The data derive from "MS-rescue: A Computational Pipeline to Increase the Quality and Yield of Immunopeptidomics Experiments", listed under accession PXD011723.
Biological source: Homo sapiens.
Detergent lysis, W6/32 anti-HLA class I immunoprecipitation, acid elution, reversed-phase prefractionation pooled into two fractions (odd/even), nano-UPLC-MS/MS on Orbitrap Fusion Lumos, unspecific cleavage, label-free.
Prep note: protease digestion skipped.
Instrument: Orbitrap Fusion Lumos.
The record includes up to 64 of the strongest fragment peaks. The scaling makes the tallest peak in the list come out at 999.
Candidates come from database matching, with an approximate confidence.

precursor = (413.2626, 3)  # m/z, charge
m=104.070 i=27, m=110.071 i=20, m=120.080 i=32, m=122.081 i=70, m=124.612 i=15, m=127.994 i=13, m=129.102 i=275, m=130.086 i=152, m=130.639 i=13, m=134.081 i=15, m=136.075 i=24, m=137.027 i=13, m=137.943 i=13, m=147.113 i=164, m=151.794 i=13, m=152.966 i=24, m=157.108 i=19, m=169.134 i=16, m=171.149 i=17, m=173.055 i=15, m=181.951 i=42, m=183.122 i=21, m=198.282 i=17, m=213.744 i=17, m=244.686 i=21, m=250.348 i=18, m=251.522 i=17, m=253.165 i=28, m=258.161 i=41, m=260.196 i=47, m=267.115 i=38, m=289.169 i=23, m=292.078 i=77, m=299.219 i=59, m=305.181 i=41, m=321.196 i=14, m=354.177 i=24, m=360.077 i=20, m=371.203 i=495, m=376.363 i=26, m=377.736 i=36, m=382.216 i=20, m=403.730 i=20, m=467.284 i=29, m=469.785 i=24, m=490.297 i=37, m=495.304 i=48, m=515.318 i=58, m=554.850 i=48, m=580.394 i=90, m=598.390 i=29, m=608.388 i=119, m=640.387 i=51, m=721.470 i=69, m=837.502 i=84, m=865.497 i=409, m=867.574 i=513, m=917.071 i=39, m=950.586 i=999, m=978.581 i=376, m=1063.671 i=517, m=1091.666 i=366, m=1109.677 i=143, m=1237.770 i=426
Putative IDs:
  RVDIRPQLLK (very high)
Formula: C55H100N18O14
Explained intensity: 76%
Bond coverage: 5 of 9
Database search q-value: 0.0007
From protein: Heterochromatin protein 1-binding protein 3 (HP1BP3, Q5SSJ5)
Location: 293-302
Taxon: Homo sapiens
Measured neutral mass: 1236.766 Da
Ions assigned: 120.080 is b2-17^2 | 129.102 is y1-18 | 130.086 is y1-17 | 147.113 is y1 | 260.196 is y2 | 354.177 is b3-17 | 371.203 is b3 | 382.216 is internal-RPQ | 495.304 is internal-IRPQ | 598.390 is y5 | 640.387 is b5 | 837.502 is a7 | 865.497 is b7 | 867.574 is y7 | 950.586 is a8 | 978.581 is b8 | 1063.671 is a9 | 1091.666 is b9 | 1237.770 is prec